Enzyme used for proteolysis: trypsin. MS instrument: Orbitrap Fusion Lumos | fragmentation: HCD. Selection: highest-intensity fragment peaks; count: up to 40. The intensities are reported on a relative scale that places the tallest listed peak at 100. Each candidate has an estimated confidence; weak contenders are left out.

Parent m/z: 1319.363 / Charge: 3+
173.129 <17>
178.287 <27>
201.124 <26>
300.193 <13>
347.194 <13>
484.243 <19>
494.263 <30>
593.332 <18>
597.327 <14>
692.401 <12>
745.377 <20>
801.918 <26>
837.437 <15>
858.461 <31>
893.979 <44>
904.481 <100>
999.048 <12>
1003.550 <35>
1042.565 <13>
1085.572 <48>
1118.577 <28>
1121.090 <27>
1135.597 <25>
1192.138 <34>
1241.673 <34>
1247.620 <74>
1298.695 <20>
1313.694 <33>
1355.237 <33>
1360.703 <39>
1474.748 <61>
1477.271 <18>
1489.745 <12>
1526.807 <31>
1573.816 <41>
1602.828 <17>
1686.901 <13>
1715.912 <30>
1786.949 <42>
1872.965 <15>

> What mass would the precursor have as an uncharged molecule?
From (m/z − 1.00728) × 3 we get 3955.067 Da.

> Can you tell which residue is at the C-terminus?
K, lysine.

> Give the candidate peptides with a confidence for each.
SLVSDDKKDTGTIEIIAPLSGEIVNIEDVPDVVFAEK (prob. 99%)

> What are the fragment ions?
ion	m/z
a2	173.129
b2	201.124
b3	300.193
y3	347.194
b5-H2O	484.243
y4	494.263
y5	593.332
PLSGEI internal	597.327
y6	692.401
b7	745.377
b15²⁺	801.918
b16²⁺	858.461
b17²⁺	893.979
y8	904.481
b19²⁺	999.048
y9	1003.550
b20²⁺	1042.565
y20²⁺	1085.572
y10	1118.577
y21²⁺	1121.090
b22²⁺	1135.597
b23²⁺	1192.138
b24²⁺	1241.673
b12	1247.620
b25²⁺	1298.695
p-NH3³⁺	1313.694
b26²⁺	1355.237
b13	1360.703
y13	1474.748
b28²⁺	1477.271
b14	1489.745
b29²⁺	1526.807
y14	1573.816
b15	1602.828
y15	1686.901
b16	1715.912
b17	1786.949
y17	1872.965

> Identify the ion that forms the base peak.
m/z 904.481 is labelled y8, which refers to the last 8 residues (PDVVFAEK), charge 1+.

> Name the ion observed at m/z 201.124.
The peak at m/z 201.124 comes from b2, that is, the first 2 residues (SL), charge 1+.